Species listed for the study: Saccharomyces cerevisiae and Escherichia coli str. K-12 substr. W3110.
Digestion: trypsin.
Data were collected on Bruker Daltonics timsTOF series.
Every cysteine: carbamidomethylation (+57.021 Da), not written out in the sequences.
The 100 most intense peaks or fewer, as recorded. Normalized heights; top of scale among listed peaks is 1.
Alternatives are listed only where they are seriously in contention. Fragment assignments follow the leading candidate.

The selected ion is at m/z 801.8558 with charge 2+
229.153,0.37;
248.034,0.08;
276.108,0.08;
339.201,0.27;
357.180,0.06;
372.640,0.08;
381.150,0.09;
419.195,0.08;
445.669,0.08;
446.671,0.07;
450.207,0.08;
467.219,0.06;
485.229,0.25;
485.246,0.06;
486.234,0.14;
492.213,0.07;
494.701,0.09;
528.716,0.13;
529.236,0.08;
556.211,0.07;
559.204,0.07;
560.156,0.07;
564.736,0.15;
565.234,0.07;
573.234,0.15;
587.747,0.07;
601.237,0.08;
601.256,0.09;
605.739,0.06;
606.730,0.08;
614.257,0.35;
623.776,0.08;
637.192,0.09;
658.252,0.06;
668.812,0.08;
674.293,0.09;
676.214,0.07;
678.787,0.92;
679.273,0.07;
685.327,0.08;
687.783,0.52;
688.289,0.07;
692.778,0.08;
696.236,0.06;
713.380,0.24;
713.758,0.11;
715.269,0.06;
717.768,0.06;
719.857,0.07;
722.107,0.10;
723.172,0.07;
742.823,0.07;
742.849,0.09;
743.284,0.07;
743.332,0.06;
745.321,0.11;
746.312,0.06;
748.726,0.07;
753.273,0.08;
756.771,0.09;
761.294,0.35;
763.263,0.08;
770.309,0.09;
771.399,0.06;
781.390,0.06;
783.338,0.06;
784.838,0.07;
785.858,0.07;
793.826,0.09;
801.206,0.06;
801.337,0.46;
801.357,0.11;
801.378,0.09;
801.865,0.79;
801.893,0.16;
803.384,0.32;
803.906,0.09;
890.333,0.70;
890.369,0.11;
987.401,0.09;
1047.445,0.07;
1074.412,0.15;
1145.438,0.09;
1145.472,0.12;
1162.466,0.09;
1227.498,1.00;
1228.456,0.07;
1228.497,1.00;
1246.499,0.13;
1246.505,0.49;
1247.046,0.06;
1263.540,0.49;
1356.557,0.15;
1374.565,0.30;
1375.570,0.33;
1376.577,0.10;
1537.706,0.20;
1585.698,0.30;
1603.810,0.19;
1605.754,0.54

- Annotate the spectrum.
  229.153: y2 +PL
713.380: y7
761.294: b7
381.150: b7++
890.333: b8 +E
445.669: b8++
987.401: b9 +P
1074.412: b10 +S
1145.472: b11 +A
573.234: b11++
1246.505: b12 +T
1374.565: b13 +Q
687.783: b13++
339.201: y3-H2O
743.284: b7-H2O
372.640: b7-NH3++
528.716: b10-H2O++
1228.497: b12-H2O
1356.557: b13-H2O
678.787: b13-H2O++
679.273: b13-NH3++
688.289: b13++ M+1
1375.570: b13 M+1
1376.577: b13 M+2

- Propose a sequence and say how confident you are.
  HGHNEADEPSATQPL
P(correct): 99%